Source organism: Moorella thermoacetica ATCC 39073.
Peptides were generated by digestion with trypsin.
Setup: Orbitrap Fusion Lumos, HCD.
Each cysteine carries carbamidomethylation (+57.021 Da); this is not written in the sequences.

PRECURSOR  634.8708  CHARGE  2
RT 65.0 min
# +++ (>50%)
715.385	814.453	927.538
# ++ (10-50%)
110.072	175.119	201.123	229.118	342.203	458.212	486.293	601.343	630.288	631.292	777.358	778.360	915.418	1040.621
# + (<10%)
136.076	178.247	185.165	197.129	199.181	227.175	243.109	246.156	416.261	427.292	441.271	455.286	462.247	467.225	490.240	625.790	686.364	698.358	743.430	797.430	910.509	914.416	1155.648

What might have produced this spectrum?
1. LDILVNNAGIAR: confident

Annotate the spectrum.
mz,ion
814.453,y8
715.385,y7
927.538,y9
342.203,b3
229.118,b2
175.119,y1
601.343,y6
201.123,a2
1040.621,y10
416.261,y4
1155.648,y11
455.286,b4
227.175,internal-IL
199.181,internal-IL-28
246.156,y2
441.271,internal-DILV
243.109,internal-NAG
797.430,y8-17
427.292,a4
698.358,y7-17